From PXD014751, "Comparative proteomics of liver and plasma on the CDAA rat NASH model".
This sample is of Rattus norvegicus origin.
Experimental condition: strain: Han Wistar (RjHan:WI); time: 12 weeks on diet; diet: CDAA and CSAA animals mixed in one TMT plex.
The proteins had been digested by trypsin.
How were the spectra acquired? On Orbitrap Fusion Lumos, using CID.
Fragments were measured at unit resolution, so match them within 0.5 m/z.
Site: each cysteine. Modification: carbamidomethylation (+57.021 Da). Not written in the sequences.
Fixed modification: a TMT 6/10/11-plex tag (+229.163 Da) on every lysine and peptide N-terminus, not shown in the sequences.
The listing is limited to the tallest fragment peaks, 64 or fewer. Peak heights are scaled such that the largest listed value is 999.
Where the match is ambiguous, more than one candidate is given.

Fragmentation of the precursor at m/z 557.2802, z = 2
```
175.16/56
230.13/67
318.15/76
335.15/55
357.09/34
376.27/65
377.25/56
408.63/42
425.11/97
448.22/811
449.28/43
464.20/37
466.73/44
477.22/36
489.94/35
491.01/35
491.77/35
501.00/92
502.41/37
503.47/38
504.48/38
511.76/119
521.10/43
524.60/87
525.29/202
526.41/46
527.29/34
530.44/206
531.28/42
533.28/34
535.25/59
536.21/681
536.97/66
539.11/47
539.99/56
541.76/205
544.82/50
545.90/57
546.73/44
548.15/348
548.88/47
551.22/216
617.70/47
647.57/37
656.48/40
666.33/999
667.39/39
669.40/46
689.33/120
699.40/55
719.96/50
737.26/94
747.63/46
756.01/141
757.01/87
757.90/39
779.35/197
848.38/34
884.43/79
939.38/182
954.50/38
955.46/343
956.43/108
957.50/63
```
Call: FSSDICR
Est. probability: 99%
Modified residues: only the fixed ones; Elemental formula: C44[13C]4H77N12[15N]O15S; Calculated monoisotopic mass: 1112.5487 Da; Explained intensity: 43%; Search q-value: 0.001; Observed mass: 1112.546 Da
Peak identities: [(175.16, "y1"), (318.15, "y2-NH3"), (335.15, "y2"), (448.22, "y3"), (449.28, "y3 M+1"), (464.20, "b2"), (533.28, "b3-H2O"), (548.15, "prec-H2O++"), (551.22, "b3"), (666.33, "b4"), (667.39, "b4 M+1"), (737.26, "y6"), (779.35, "b5"), (939.38, "b6")]